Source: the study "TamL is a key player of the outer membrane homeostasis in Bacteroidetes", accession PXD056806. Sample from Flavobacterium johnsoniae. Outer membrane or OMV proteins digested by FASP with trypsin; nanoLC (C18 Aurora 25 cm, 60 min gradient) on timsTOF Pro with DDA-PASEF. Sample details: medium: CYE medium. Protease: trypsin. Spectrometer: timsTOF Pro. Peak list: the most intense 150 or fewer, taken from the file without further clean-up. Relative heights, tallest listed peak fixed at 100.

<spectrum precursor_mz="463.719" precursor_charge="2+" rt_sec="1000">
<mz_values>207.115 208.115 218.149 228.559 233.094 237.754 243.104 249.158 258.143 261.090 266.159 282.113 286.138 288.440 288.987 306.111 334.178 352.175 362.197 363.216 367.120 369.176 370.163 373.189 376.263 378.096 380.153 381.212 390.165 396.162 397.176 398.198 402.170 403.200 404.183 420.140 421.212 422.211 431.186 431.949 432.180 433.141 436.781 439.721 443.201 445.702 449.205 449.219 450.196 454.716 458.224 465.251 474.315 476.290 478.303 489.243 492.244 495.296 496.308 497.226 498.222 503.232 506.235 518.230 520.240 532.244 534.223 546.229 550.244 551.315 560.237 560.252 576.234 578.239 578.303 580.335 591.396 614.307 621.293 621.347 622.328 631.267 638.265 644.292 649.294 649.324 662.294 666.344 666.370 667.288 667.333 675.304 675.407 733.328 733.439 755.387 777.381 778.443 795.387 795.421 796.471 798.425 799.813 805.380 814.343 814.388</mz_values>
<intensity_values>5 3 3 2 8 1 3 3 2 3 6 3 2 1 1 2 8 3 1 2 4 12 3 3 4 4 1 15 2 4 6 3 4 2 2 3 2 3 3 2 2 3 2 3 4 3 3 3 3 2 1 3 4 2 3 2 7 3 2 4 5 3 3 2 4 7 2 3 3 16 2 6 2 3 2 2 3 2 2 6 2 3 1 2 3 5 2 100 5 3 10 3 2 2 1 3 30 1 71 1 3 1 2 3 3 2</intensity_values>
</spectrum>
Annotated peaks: 218.149 (y2), 381.212 (y3), 551.315 (y5), 666.344 (y6), 795.387 (y7), 398.198 (y7++), 261.090 (b2), 433.141 (b4), 546.229 (b5), 649.324 (y6-NH3), 777.381 (y7-H2O), 233.094 (a2), 518.230 (a5), 454.716 (precursor-H2O++), 286.138 (int(N[Deamidated]GI)), 334.178 (int(GIY)), 449.205 (int(N[Deamidated]GIY))
Peptide: MEN[Deamidated]GIYAK, near certain
Mods: deamidation on N3; Formula: C40H63N9O14S; Monoisotopic mass: 925.4215 Da; Matched intensity: 51%; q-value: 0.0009; Neutral mass: 925.423 Da